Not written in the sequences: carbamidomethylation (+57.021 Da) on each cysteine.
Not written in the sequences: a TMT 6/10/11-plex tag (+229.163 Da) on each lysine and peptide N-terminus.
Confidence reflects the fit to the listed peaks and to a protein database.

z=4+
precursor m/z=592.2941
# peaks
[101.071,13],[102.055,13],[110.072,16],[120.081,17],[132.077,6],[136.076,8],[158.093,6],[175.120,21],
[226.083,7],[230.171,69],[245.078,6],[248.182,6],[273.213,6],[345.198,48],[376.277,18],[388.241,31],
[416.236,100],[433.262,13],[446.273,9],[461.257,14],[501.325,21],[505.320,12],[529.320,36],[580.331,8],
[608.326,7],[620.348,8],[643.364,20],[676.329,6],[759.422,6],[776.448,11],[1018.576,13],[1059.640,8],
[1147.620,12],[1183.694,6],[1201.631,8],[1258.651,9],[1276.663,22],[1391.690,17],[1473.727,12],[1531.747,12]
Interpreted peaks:
- 376.277: y1
- 505.320: y2
- 620.348: y3
- 776.448: y4
- 1018.576: y6
- 1147.620: y7
- 1276.663: y8
- 1391.690: y9
- 345.198: b1
- 416.236: b2
- 529.320: b3
- 643.364: b4
- 759.422: y4-NH3
- 1258.651: y8-H2O
- 1531.747: y11-CH4SO
- 388.241: a2
- 501.325: a3
- 245.078: int. DE
- 101.071: Imm-Q
- 102.055: Imm-E
- 230.171: intact tag
Possible identities:
* DAINQGM[Oxidation]DEELERDEK | 99%
Modifications: oxidation on M7 | Calculated monoisotopic mass: 2365.1473 Da | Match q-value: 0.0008 | Protein match: Pyruvate dehydrogenase E1 component subunit beta, mitochondrial (PDHB, P11177) | Position in protein: 37-52 | Precursor neutral mass: 2365.147 Da | Order taken from the database: Q5-M7, L11-E12

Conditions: The sample was prepared from Homo sapiens. Experimental condition: strain: iPSC line with NKX2-1 GFP and SFTPC tdTomato reporters; material: iPSC-derived alveolar epithelial type 2 cells; genotype: doxycycline-inducible KRAS G12D in AAVS1; extract: whole proteome; tmt mix: doxycycline vs vehicle. Protease for the digest: trypsin. The mass spectrometer used for acquisition was Q Exactive HF-X. The peak lists were processed by MaxQuant, which moves fragments of known charge to their 1+ m/z.